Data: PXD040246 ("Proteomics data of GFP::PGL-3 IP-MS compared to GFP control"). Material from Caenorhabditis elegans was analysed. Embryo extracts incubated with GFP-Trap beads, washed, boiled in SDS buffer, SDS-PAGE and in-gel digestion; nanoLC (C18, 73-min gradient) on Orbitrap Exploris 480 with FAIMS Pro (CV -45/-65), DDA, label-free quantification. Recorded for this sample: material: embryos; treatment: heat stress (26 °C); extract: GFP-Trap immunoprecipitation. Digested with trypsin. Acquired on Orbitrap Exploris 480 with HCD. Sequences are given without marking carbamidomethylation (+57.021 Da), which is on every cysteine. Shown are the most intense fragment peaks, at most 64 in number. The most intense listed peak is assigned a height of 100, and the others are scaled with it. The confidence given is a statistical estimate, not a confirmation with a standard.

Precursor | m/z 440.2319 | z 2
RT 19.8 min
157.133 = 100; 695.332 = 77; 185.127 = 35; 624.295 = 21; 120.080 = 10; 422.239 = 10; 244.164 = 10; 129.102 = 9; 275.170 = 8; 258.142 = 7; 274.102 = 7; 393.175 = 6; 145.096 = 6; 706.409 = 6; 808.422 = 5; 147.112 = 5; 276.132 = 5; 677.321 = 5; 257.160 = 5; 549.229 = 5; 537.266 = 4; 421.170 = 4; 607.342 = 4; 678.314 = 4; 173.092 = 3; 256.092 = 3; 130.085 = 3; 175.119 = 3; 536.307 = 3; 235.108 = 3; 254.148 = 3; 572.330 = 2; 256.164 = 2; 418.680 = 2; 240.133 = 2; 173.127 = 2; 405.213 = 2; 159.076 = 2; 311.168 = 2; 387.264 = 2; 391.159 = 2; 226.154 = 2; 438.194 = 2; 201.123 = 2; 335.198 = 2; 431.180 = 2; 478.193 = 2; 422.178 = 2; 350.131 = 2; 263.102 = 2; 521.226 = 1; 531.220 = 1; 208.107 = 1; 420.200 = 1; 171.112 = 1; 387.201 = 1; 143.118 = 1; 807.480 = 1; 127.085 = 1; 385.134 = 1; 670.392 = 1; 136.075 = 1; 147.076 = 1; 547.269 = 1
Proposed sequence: ALASDFQK
Match probability: 99%
Modified residues: none
Error: -0.6 ppm
Intensity explained: 78%
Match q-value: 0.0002
Observed mass: 878.449 Da
Residues the ladder does not order: none
Fragment matches:
120.080	imm(F)
129.102	y1-H2O
130.085	y1-NH3
147.112	y1
157.133	a2
159.076	int AS
185.127	b2
235.108	int DF-CO
256.092	int ASD-H2O
256.164	b3
257.160	y2-H2O
258.142	y2-NH3
263.102	int DF
274.102	int ASD
275.170	y2
276.132	int FQ
350.131	int SDF
391.159	int DFQ
405.213	y3-NH3
421.170	int ASDF
422.239	y3
478.193	int SDFQ
537.266	y4
624.295	y5
677.321	y6-H2O
695.332	y6
808.422	y7